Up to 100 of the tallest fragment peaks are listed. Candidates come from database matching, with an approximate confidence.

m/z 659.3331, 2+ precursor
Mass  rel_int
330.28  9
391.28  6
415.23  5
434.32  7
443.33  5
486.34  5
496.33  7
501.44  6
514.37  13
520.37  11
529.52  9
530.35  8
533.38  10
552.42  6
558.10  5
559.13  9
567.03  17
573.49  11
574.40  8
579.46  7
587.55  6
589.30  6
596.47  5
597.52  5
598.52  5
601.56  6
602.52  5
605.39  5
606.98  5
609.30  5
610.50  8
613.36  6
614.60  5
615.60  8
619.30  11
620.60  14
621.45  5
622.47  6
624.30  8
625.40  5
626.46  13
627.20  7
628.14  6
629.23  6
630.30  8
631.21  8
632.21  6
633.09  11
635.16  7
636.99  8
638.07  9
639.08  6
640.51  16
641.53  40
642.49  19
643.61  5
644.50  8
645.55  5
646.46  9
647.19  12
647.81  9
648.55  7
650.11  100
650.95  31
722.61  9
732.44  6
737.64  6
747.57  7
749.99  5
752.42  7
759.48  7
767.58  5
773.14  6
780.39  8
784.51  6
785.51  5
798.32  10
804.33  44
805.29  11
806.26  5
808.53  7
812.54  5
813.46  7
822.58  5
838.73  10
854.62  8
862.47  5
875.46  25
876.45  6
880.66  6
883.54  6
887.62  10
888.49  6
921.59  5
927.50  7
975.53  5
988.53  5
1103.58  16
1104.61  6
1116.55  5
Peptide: TIDIAGQVESER
Reliability: near certain, 99%
Other contenders: nothing close
Modifications: none
Monoisotopic mass: 1316.6572 Da
Intensity explained: 31%
Backbone bonds with an ion: 7 of 11
Neutral mass: 1316.652 Da
Fragment annotation: y3 (391.28), y4 (520.37), y5 (619.30), y7 (804.33), y8 (875.46), y9 (988.53), y10 (1103.58), b3 (330.28), b4 (443.33), b5 (514.37), b8 (798.32), b9 (927.50), b5-H2O (496.33), a5 (486.34), prec-H2O(2+) (650.11), y7 iso1 (805.29), y8 iso1 (876.45), y10 iso1 (1104.61)

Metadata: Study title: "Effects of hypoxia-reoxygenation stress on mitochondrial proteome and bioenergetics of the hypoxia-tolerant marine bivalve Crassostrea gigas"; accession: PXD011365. The biological material was derived from Magallana gigas. The sample: material: gill mitochondria; extract: phosphoprotein-enriched mitochondrial proteins. Digest: trypsin. Fragments were measured at unit resolution, so match them within 0.5 m/z.